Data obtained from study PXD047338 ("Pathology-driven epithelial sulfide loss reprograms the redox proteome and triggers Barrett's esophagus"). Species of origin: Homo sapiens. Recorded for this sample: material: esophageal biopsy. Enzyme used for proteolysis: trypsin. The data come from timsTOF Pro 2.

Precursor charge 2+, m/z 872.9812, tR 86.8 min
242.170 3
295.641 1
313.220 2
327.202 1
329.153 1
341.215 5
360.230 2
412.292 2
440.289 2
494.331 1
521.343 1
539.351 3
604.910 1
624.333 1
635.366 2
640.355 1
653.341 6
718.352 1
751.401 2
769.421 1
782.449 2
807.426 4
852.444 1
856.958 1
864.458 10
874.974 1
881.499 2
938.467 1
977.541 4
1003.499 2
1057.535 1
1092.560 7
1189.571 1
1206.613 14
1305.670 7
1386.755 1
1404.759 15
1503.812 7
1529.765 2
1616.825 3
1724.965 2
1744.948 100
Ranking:
  GALVVVNDLGGDFKGVGK (prob. 0.99)
Precursor mass error: -2.3 ppm
Share of listed intensity explained: 86%
Cleavages seen: 9 of 17
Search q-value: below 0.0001
Protein: Peroxisomal multifunctional enzyme type 2 (HSD17B4, P51659)
Location: 33-50
Peaks accounted for:
p+: 1744.948
y14+: 1404.759
y12+: 1206.613
y9+: 864.458
y13+: 1305.670
y11+: 1092.560
y15+: 1503.812
y13++: 653.341
b4+: 341.215
y10+: 977.541
y8+: 807.426
b6+: 539.351
b9+: 881.499
a5+: 412.292
a4+: 313.220
y4+: 360.230
b8-NH3+: 751.401
b5+: 440.289
y12-NH3+: 1189.571
y14-H2O+: 1386.755
b6-H2O+: 521.343